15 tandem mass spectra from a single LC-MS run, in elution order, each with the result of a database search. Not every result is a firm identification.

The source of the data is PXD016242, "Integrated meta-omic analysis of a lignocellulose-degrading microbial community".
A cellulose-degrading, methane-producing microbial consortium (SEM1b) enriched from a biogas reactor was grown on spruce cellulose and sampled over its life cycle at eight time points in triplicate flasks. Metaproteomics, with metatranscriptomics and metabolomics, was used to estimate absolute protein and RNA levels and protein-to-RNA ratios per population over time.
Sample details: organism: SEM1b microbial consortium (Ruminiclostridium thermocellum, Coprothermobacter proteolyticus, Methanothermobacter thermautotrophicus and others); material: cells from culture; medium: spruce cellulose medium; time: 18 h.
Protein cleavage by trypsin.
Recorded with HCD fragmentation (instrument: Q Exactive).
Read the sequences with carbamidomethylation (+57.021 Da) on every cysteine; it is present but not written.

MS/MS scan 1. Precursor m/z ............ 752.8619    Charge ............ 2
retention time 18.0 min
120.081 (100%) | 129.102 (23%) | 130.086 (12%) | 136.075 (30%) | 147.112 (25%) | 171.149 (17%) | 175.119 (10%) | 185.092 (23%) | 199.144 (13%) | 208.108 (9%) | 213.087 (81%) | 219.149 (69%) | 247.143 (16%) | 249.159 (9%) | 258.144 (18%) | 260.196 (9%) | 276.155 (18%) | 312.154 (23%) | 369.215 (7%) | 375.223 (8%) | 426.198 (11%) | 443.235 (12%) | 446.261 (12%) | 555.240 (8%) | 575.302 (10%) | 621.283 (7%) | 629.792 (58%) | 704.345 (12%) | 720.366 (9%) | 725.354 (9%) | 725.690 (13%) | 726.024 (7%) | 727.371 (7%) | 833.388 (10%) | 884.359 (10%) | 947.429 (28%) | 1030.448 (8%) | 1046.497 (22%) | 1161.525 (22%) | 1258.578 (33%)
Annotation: [(147.112, "y1+"), (1030.448, "y8+"), (199.144, "b2+"), (129.102, "y1-H2O+"), (130.086, "y1-NH3+"), (171.149, "a2+"), (136.075, "imm. Y")]
Possible identities:
1) VVYLEANENYYK (confidence 0.55)

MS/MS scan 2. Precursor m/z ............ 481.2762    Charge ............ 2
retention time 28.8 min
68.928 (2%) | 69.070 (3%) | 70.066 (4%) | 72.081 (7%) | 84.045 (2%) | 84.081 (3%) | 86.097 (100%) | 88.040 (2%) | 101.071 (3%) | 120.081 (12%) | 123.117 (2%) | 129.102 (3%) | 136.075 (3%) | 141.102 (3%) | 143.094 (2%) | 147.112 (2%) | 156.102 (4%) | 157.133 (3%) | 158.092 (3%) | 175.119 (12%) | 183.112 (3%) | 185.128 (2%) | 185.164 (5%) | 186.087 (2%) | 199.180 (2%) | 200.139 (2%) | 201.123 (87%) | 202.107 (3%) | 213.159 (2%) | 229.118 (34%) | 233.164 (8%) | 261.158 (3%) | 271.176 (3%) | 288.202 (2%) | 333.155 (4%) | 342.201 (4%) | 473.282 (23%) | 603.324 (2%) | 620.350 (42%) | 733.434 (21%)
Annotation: [(175.119, "y1+"), (288.202, "y2+"), (473.282, "y4+"), (620.350, "y5+"), (733.434, "y6+"), (229.118, "b2+"), (342.201, "b3+"), (158.092, "y1-NH3+"), (271.176, "y2-NH3+"), (603.324, "y5-NH3+"), (88.040, "a1+"), (201.123, "a2+"), (186.087, "int(GQ)"), (233.164, "int(IF-CO)"), (261.158, "int(IF)"), (333.155, "int(FGQ)"), (84.045, "imm. Q-NH3"), (86.097, "imm. L/I"), (101.071, "imm. Q"), (120.081, "imm. F")]
Possible identities:
1) DIIFGQLR (confidence 0.85)
Modified residues: none
From protein: Band 7 family protein (Cst_c08590, L7VQK8)
Order taken from the database: D1-I2, G5-Q6

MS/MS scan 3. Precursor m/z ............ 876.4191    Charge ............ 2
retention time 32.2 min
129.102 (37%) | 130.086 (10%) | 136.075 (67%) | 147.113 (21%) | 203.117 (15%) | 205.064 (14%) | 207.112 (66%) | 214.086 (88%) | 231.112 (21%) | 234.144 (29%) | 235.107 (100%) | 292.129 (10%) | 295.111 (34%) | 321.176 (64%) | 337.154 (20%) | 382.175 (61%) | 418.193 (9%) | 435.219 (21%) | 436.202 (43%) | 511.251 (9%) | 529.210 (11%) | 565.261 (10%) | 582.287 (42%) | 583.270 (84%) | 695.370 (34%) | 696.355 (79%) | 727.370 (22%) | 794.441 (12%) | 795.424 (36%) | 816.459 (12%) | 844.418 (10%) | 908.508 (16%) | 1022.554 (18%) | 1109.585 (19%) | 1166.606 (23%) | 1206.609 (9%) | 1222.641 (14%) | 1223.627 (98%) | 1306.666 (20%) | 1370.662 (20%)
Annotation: -
Possible identities: unidentified
Several fragments fit a peptide of similar m/z: YAFM[Oxidation]GGSNLVIFNSSK (2+, m/z 875.92): y1+ 147.113, y2+ 234.144, b2+ 235.107, y3+ 321.176, b3+ 382.175, y4+ 435.219, b4+ 529.210, y5+ 582.287, y6+ 695.370, y7+ 794.441, y12+ 1222.641

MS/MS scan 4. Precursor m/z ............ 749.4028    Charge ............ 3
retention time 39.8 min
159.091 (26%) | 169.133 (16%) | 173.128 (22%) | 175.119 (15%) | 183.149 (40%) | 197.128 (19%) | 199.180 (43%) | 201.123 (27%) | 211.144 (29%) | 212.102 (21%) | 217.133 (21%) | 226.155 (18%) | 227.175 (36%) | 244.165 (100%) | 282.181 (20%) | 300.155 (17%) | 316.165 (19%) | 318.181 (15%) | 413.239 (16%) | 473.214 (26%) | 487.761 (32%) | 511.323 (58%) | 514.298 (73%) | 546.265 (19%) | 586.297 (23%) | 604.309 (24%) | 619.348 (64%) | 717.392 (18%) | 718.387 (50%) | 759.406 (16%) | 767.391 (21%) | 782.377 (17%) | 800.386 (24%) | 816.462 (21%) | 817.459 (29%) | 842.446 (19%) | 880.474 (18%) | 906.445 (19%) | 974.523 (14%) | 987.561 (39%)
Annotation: [(244.165, "y2+"), (511.323, "y5+"), (759.406, "y7+"), (906.445, "y8+"), (201.123, "b2+"), (604.309, "b7+"), (717.392, "b8+"), (816.462, "b9+"), (226.155, "y2-H2O+"), (842.446, "y8-CH4SO+"), (586.297, "b7-H2O+"), (173.128, "a2+"), (282.181, "int(PLA)"), (318.181, "int(GFI)")]
Possible identities:
1) ISAGAGFIVPLAGSVM[Oxidation]TM[Oxidation]PGLPK (confidence 0.90)
Modified residues: oxidation on M16 and oxidation on M18
From protein: Formate--tetrahydrofolate ligase (fhs, B5Y9A5)
Order taken from the database: I1-S2, A3-F7, P10-V15, T17-M18, P19-L21, P22-K23

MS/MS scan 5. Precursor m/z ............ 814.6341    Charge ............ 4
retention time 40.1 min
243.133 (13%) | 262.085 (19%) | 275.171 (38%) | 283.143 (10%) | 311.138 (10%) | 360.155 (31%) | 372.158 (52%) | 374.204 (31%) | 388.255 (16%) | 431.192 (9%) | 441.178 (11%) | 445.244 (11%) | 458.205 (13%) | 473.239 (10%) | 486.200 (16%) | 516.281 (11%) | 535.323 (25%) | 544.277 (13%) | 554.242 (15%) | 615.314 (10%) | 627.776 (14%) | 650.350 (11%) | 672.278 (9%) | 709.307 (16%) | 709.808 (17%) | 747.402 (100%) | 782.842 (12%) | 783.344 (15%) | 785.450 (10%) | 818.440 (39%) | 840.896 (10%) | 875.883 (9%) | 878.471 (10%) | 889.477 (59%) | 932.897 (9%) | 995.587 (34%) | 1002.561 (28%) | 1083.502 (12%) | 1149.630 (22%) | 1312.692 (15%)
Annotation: [(275.171, "y3+"), (388.255, "y4+"), (535.323, "y5+"), (650.350, "y6+"), (747.402, "y7+"), (374.204, "y7++"), (818.440, "y8+"), (889.477, "y9+"), (445.244, "y9++"), (1002.561, "y10+"), (1149.630, "y11+"), (1312.692, "y12+"), (243.133, "b2+"), (372.158, "b3-H2O+"), (486.200, "b4-H2O+"), (672.278, "b5-H2O+"), (262.085, "int(M[Oxidation]N)"), (283.143, "int(FY-CO)"), (311.138, "int(FY)"), (360.155, "int(PDF)"), (431.192, "int(APDF)"), (458.205, "int(FYF)"), (473.239, "int(PDFI)"), (544.277, "int(PDFIA)")]
Possible identities:
1) EIM[Oxidation]NWGSYMHSHGLHFYFLAAPDFIAGK (confidence 0.90)
Modified residues: oxidation on M3
From protein: F420-non-reducing hydrogenase subunit A (mvhA, Q50783)
Order taken from the database: E1-I2, M3-F16, A26-K28

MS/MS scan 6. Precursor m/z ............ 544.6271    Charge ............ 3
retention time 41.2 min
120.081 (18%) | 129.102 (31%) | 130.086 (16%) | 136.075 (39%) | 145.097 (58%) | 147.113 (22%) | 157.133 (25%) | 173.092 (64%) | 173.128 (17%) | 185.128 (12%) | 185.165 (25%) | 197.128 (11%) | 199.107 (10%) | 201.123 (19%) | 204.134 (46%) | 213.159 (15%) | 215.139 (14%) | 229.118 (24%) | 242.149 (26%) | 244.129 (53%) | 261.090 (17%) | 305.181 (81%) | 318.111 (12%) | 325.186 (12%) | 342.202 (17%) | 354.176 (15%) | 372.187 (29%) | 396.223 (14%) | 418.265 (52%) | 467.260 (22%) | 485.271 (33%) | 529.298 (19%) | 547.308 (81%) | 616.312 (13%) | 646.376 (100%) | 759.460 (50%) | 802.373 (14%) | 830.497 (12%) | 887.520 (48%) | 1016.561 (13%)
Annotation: -
Possible identities: none found

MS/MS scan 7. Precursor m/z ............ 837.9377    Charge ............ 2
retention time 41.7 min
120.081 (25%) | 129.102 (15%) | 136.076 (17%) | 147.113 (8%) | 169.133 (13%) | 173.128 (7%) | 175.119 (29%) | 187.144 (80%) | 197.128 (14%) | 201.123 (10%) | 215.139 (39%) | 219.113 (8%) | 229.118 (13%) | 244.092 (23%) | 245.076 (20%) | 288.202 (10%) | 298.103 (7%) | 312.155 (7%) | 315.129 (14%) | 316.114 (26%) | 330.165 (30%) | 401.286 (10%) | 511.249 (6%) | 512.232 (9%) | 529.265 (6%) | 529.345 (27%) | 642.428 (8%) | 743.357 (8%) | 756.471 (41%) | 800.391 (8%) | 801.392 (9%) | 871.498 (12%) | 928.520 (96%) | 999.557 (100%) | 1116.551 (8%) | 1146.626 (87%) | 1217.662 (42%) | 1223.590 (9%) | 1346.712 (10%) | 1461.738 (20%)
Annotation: -
Possible identities: unknown

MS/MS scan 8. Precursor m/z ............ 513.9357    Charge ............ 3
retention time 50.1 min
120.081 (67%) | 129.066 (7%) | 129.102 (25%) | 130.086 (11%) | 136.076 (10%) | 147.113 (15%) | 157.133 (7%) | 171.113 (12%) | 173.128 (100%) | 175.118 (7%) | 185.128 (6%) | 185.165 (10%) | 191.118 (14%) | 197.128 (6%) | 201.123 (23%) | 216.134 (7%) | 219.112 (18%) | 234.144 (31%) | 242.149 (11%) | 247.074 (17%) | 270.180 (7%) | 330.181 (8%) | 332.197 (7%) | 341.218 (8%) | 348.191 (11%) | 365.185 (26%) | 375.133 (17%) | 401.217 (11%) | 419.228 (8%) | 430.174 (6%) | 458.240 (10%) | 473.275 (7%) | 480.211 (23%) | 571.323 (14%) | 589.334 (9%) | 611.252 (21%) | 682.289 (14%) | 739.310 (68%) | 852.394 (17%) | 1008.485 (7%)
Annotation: -
Possible identities: none found

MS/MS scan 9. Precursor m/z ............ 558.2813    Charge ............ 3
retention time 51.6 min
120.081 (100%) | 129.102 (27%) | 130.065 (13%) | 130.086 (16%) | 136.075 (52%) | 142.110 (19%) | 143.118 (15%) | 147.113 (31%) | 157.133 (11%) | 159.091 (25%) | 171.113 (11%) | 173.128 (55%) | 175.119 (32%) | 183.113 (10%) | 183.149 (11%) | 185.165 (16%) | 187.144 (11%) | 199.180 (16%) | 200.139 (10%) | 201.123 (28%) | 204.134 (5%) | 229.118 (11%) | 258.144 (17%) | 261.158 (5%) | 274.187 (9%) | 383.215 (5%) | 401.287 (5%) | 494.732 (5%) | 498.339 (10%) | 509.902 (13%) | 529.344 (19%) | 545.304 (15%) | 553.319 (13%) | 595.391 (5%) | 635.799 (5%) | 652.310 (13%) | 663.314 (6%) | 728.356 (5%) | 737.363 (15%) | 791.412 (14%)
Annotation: -
Possible identities: unassigned

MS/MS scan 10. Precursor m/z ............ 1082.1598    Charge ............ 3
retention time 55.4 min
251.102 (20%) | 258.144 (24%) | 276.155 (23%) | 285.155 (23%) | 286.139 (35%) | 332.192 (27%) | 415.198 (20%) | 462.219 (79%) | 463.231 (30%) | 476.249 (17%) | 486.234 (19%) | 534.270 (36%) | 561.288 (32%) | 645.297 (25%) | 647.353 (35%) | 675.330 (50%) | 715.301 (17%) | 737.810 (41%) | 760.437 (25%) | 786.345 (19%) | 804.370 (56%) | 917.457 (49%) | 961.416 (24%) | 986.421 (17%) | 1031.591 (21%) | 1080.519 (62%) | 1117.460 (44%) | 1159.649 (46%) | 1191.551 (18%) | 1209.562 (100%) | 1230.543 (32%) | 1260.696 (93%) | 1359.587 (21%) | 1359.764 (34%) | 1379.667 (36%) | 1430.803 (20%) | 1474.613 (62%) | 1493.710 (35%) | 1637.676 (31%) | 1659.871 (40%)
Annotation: -
Possible identities: no reliable match

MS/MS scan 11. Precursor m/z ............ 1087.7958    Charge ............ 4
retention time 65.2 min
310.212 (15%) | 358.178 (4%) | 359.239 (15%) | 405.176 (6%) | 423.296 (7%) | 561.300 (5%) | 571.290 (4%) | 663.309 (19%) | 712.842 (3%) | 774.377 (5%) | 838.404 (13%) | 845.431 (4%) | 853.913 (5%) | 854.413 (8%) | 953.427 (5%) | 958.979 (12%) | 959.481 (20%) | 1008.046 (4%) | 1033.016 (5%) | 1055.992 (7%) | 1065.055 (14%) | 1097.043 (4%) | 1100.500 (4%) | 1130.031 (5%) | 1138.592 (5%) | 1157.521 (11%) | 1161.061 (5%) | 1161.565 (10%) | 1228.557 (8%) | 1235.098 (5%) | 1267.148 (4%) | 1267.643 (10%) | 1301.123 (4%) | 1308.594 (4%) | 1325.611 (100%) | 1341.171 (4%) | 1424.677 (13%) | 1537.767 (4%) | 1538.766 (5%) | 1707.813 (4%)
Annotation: [(359.239, "y3+"), (561.300, "y5+"), (838.404, "y7+"), (953.427, "y8+"), (1100.500, "y9+"), (1157.521, "y10+"), (1228.557, "y11+"), (1325.611, "y12+"), (663.309, "y12++"), (1424.677, "y13+"), (712.842, "y13++"), (1537.767, "y14+"), (310.212, "b3+"), (423.296, "b4+"), (1065.055, "b21++"), (1138.592, "b22++"), (1267.148, "b24++"), (1308.594, "y12-NH3+"), (358.178, "int(PLM[Oxidation])"), (405.176, "int(FQE)"), (571.290, "int(PLM[Oxidation]NV)"), (1267.643, "b24++ M+1"), (1538.766, "y14+ M+1")]
Possible identities:
1) VLPIPLM[Oxidation]NVINGGVHADSGLDFQEFMIVPAGFDNYSDALR (confidence 0.90)
Modified residues: oxidation on M7
From protein: Enolase (eno, B5Y9E0)
Order taken from the database: V1-P3, P5-D21, Q23-E24, F25-M26, N34-Y35, S36-D37, A38-R40

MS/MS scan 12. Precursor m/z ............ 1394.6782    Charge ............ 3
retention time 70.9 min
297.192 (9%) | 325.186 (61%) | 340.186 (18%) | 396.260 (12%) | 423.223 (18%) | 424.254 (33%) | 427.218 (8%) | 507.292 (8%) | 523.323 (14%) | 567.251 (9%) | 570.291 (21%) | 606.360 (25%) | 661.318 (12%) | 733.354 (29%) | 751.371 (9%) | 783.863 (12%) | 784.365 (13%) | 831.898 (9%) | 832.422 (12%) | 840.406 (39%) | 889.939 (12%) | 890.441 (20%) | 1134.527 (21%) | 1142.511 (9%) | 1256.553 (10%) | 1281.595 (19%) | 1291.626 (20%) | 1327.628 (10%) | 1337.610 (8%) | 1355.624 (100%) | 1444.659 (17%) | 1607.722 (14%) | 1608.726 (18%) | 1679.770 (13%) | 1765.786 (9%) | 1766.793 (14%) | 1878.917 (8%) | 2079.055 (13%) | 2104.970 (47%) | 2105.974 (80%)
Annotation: [(423.223, "y3+"), (570.291, "y4+"), (733.354, "y5+"), (832.422, "y6+"), (1134.527, "y9+"), (1281.595, "y10+"), (1444.659, "y11+"), (1607.722, "y12+"), (1765.786, "y14+"), (2104.970, "y17+"), (1142.511, "b11+"), (1256.553, "b13+"), (1355.624, "b14+"), (783.863, "b16++"), (840.406, "b17++"), (889.939, "b18++"), (1291.626, "b14-CH4SO+"), (1337.610, "b14-H2O+"), (831.898, "b17-NH3++"), (1327.628, "a14+"), (325.186, "int(PNL)"), (340.186, "int(PEL)"), (424.254, "int(VPNL)"), (427.218, "int(TVPE)"), (523.323, "int(PNLVV)"), (661.318, "int(PELSAY)"), (784.365, "b16++ M+1"), (890.441, "b18++ M+1"), (1608.726, "y12+ M+1"), (1766.793, "y14+ M+1"), (2105.974, "y17+ M+1")]
Possible identities:
1) AM[Oxidation]EGTVLAHTDGGVPNLVVTVPELSAYYFGNMVYFFEK (confidence 0.90)
Modified residues: oxidation on M2
From protein: Glucose-6-phosphate isomerase (pgi, A3DBX9)
Order taken from the database: A1-D11, P15-N16, V19-V21, P22-L24, S25-A26, G30-M32, F36-K38

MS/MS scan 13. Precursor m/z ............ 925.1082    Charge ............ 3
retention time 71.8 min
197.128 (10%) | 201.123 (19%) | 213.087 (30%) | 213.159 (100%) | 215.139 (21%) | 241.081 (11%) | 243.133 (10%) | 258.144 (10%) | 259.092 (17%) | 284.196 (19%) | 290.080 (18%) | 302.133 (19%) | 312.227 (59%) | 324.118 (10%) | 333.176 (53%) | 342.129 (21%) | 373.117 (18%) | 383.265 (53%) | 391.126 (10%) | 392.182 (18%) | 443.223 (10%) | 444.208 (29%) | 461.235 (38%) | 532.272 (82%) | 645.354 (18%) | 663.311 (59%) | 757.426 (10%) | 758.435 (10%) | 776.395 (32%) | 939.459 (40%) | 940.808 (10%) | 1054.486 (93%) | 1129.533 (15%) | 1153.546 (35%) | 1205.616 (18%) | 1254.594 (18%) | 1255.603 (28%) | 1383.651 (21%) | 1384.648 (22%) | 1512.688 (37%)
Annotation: -
Possible identities: unassigned

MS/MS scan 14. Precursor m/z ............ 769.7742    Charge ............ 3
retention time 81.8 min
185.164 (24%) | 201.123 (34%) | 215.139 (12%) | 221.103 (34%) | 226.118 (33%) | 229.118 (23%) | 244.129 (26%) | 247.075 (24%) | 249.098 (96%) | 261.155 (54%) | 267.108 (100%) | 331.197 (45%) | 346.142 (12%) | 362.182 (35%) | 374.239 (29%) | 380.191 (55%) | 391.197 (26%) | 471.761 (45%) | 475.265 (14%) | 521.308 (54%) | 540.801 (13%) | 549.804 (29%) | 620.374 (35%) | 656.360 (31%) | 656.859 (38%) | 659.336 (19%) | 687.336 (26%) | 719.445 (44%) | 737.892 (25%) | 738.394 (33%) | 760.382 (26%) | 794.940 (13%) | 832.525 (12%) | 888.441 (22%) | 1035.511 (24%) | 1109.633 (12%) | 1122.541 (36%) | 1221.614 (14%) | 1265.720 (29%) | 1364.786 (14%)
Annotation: -
Possible identities: no confident match
Several fragments fit a peptide of similar m/z: EHILLAHQVGVNYIVVFLNK (3+, m/z 769.44): y2+ 261.155, b2+ 267.108, y3+ 374.239, b3+ 380.191, y4+ 521.308, y5+ 620.374, y6+ 719.445, y7+ 832.525, y9+ 1109.633, y11+ 1265.720, y12+ 1364.786

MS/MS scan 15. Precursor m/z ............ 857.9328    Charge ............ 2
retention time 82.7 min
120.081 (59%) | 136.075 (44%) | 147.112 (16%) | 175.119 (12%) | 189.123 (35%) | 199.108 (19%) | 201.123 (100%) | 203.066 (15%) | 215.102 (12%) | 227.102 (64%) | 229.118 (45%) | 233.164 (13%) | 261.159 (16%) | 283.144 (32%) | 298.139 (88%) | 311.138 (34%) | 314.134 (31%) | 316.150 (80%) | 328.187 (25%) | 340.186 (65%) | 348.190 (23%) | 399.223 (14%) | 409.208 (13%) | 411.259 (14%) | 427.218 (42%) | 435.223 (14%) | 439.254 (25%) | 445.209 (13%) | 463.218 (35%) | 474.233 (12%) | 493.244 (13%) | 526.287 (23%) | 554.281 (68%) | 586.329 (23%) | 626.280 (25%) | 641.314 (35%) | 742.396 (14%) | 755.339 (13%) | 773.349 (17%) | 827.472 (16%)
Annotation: [(189.123, "y2+"), (742.396, "y7+"), (203.066, "b2+"), (316.150, "b3+"), (463.218, "b4+"), (626.280, "b5+"), (773.349, "b6+"), (298.139, "b3-H2O+"), (445.209, "b4-H2O+"), (755.339, "b6-H2O+"), (435.223, "a4+"), (314.134, "int(SPE)"), (328.187, "int(LVD)"), (340.186, "int(PEL)"), (348.190, "int(SLF)"), (427.218, "int(LSPE)"), (439.254, "int(PELV)"), (554.281, "int(PELVD)"), (120.081, "imm. F"), (136.075, "imm. Y")]
Possible identities:
1) DSLFYFLSPELVDLG (confidence 0.95)
Modified residues: none
From protein: Probable alpha-amylase, GH57 family (COPRO5265_1305, B5YA09)
Order taken from the database: D1-S2, L7-S8, P9-D13, L14-G15